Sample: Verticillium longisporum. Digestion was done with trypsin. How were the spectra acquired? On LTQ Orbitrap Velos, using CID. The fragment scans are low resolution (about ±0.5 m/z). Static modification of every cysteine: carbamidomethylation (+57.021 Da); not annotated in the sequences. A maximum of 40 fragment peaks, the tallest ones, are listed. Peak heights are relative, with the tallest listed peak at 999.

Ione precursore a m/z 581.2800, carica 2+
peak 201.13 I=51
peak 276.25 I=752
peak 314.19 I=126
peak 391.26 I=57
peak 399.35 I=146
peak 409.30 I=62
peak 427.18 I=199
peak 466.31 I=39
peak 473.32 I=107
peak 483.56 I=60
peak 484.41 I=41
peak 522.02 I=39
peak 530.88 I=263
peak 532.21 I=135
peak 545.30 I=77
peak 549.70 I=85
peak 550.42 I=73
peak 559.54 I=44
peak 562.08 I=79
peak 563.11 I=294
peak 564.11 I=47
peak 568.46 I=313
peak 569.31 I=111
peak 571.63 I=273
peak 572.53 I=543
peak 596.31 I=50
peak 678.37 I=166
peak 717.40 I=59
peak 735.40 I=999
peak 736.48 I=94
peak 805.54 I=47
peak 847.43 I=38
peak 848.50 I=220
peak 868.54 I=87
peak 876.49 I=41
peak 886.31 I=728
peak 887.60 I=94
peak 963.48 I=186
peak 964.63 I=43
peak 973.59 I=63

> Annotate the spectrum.
276.25: y2
314.19: b3
391.26: y3
399.35: a4
409.30: b4-18
427.18: b4
466.31: b5-18
473.32: y8-18^2+
530.88: y9^2+
572.53: precursor-18^2+
678.37: y5
717.40: y6-18
735.40: y6
736.48: y6 isotope
848.50: y7
868.54: b8-18
886.31: b8
963.48: y8
964.63: y8 isotope

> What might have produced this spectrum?
- TPDIGTWDTR, probability 99%

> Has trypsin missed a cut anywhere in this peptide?
No missed sites.